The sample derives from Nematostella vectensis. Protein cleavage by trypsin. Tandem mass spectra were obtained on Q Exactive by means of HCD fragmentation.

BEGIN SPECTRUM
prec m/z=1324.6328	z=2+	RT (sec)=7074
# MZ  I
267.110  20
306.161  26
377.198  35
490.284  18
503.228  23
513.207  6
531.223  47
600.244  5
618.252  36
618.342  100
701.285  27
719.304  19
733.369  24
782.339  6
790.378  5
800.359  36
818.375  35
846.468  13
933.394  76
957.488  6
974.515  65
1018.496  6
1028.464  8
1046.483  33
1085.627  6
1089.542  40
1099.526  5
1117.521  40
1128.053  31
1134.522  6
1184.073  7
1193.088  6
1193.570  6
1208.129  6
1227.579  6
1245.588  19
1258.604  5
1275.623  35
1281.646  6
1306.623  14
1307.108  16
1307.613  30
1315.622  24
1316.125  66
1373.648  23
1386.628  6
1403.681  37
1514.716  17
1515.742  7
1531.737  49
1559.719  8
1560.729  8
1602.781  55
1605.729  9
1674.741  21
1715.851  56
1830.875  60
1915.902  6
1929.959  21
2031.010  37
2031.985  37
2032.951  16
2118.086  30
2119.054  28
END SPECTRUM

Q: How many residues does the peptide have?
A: 22 amino acid residues.

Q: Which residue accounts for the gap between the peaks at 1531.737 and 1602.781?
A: Here the gap is 71.044, a match for alanine (A) with its residue mass of 71.037.

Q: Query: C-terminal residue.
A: The residue is arginine (R).

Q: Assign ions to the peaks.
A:
306.161 → y2
377.198 → y3
490.284 → y4
618.342 → y5
733.369 → y6
974.515 → y8
1089.542 → y9
1275.623 → y10
1403.681 → y11
1531.737 → y12
1602.781 → y13
1715.851 → y14
1830.875 → y15
1929.959 → y16
2031.010 → y17
1128.053 → y19++
531.223 → b4
618.252 → b5
719.304 → b6
818.375 → b7
933.394 → b8
1046.483 → b9
1117.521 → b10
1245.588 → b11
1373.648 → b12
1559.719 → b13
1674.741 → b14
1915.902 → b16
957.488 → y8-NH3
1258.604 → y10-NH3
1514.716 → y12-NH3
1184.073 → y20-NH3++
513.207 → b4-H2O
600.244 → b5-H2O
800.359 → b7-H2O
1028.464 → b9-H2O
1227.579 → b11-H2O
503.228 → a4
790.378 → a7
1018.496 → a9
1315.622 → parent-H2O++
1316.125 → parent-NH3++
267.110 → EH internal
1560.729 → b13 isotope

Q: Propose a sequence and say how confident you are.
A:
* YTEHSTVDLAQQWDQLDQLAMR	very high

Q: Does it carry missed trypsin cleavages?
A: Count: 0.

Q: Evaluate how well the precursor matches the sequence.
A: Using the theoretical m/z of 1324.6241, one obtains an error of +6.6 ppm.